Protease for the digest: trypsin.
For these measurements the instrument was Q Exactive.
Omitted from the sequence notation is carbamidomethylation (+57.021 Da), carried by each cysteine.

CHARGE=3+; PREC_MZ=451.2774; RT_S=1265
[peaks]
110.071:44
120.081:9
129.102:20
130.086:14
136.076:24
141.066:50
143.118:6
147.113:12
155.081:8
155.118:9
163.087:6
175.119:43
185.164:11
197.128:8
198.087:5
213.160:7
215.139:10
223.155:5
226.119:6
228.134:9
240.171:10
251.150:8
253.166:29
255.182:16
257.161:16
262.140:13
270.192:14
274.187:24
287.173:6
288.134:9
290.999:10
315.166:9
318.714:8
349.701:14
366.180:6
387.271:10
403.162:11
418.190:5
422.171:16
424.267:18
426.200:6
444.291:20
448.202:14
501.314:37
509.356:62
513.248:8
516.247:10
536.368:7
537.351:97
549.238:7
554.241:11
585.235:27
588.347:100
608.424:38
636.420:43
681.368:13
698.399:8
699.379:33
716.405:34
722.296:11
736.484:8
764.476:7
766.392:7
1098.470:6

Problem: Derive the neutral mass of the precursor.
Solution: 1350.810 Da, found by subtracting 1.00728 from the m/z and multiplying the difference by 3.

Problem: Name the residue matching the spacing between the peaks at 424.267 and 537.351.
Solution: Here the gap is 113.084, a match for leucine or isoleucine (L/I) with its residue mass of 113.084.

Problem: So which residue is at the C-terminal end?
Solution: R, that is, arginine.

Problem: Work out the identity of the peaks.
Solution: y1 +R 175.119 | y2 +V 274.187 | y3 +I 387.271 | y4 +G 444.291 | y5 +G 501.314 | y6 +S 588.347 | y7 +Q 716.405 | b2 +LR 270.192 | b4 +PG 424.267 | b5 +I 537.351 | b6 +V 636.420 | b6 2+ 318.714 | b7 +Q 764.476 | y2-NH3 257.161 | y7-H2O 698.399 | y7-NH3 699.379 | y7-H2O 2+ 349.701 | b2-NH3 253.166 | a5 509.356 | a6 608.424 | a7 736.484 | int(PG) 155.081 | int(IV-CO) 185.164 | int(IV) 213.160 | int(VQ) 228.134 | int(VQS) 315.166

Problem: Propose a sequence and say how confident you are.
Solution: LRPGIVQSGGIVR
Confidence: 99%

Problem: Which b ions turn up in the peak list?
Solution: b2, b4, b5, b6 and b7.

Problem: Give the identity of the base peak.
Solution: It is y6 at m/z 588.347: the last 6 residues (SGGIVR), charge 1+.